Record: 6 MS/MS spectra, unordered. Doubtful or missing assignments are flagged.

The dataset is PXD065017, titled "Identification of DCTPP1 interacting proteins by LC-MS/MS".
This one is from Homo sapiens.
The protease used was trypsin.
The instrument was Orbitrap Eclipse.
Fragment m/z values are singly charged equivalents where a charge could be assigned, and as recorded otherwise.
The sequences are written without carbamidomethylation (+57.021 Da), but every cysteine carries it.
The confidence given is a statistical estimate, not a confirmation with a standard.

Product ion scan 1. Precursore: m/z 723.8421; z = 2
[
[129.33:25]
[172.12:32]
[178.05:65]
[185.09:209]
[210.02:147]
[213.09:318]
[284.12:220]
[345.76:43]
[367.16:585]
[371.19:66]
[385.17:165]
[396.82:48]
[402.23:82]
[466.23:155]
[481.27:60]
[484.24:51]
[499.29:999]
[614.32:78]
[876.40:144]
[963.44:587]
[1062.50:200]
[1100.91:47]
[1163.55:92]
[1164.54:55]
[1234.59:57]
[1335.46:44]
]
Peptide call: [Delta:H(2)C(2)]-GEATVSFDDPPSAK
Match confidence: 90%
Close rivals: nothing close
Labelled peaks:
  402.23 y4
  499.29 y5
  614.32 y6
  876.40 y8
  963.44 y9
  1062.50 y10
  1163.55 y11
  1234.59 y12
  213.09 b2
  284.12 b3
  385.17 b4
  484.24 b5
  481.27 y5-H2O
  367.16 b4-H2O
  466.23 b5-H2O
  185.09 a2

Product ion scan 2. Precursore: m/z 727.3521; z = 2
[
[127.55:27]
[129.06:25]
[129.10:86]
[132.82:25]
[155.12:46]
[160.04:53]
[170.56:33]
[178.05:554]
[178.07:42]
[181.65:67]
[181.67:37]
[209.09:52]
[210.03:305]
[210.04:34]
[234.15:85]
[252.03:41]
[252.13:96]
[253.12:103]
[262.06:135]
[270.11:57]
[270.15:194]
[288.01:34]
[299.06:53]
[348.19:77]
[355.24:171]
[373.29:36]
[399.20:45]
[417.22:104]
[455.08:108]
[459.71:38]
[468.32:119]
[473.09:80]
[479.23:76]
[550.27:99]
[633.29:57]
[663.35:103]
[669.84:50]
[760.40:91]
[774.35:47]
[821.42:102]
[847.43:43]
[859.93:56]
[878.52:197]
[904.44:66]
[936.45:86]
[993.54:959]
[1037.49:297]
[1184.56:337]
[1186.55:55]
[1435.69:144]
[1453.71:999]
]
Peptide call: [Delta:H(2)C(2)]-DKFTDSAIAMNSK
Match confidence: 75%
Close rivals: nothing close
Labelled peaks:
  234.15 y2
  348.19 y3
  479.23 y4
  550.27 y5
  663.35 y6
  821.42 y8
  936.45 y9
  1037.49 y10
  1184.56 y11
  270.15 b2
  417.22 b3
  633.29 b5
  904.44 b8
  129.10 y1-H2O
  459.71 y9-H2O^2
  252.13 b2-H2O
  253.12 b2-NH3
  399.20 b3-H2O
  774.35 b7-NH3
  1453.71 parent

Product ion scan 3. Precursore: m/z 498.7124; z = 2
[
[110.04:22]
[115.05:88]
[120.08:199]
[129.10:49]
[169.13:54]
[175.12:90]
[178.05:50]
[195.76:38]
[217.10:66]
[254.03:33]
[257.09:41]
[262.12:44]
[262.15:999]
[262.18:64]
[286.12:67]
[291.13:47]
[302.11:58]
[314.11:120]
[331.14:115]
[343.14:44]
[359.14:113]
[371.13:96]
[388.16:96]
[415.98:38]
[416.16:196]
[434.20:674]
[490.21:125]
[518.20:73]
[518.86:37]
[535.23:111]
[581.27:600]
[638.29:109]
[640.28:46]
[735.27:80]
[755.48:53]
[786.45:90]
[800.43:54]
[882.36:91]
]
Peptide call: GGN[Ammonia-loss]FGFGDSR
Match confidence: 65%
Close rivals: nothing close
Labelled peaks:
  175.12 y1
  262.15 y2
  434.20 y4
  581.27 y5
  291.13 y5^2
  638.29 y6
  882.36 y8
  115.05 b2
  359.14 b4
  416.16 b5
  735.27 b8
  331.14 a4
  388.16 a5
  262.12 internal GFG
  302.11 internal GN[Ammonia-loss]F
  120.08 immonium F

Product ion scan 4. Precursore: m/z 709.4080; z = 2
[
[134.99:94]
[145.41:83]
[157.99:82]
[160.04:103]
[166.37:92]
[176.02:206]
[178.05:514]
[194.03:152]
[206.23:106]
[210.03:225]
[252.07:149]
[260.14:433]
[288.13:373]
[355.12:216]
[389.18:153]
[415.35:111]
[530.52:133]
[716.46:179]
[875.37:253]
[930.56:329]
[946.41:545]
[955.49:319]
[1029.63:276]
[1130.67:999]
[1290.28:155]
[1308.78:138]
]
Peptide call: TWTVVDAKTLK[Formyl]K
Match confidence: 20%
Close rivals: TWTVVDAK[Formyl]TLKK, 10%
Labelled peaks (best match):
  716.46 y6
  930.56 y8
  1029.63 y9
  1130.67 y10
  288.13 b2
  389.18 b3
  260.14 a2

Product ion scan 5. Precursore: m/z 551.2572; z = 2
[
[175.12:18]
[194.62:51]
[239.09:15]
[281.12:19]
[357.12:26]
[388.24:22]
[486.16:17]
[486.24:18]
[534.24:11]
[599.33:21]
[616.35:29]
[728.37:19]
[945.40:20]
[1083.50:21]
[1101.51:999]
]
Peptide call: AN[Ammonia-loss]GMELDGRR
Match confidence: 35%
Close rivals: nothing close
Labelled peaks:
  175.12 y1
  388.24 y3
  616.35 y5
  357.12 b4
  486.16 b5
  486.24 y4-NH3
  599.33 y5-NH3
  728.37 y6-NH3
  1101.51 parent

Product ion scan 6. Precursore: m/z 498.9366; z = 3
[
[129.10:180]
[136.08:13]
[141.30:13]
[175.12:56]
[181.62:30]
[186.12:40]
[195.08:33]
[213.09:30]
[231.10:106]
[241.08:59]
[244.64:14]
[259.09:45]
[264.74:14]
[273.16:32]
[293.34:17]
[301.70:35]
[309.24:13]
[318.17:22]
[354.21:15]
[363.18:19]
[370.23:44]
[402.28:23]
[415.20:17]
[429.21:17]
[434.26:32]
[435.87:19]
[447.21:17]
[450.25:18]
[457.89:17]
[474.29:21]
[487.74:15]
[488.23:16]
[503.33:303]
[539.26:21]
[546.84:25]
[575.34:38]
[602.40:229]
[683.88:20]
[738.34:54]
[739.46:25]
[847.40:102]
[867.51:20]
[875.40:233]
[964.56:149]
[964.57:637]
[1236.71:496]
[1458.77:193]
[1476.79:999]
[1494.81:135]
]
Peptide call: EESGKPGAHVTVK[Formyl]K
Match confidence: 85%
Close rivals: nothing close
Labelled peaks:
  402.28 y3
  503.33 y4
  602.40 y5
  301.70 y5^2
  739.46 y6
  370.23 y6^2
  867.51 y8
  434.26 y8^2
  964.56 y9
  546.84 y10^2
  575.34 y11^2
  1236.71 y12
  259.09 b2
  447.21 b9^2
  129.10 y1-H2O
  241.08 b2-H2O
  738.34 b8-H2O
  875.40 b9-H2O
  487.74 b10-H2O^2
  488.23 b10-NH3^2
  231.10 a2
  273.16 internal SGK
  354.21 internal KPGA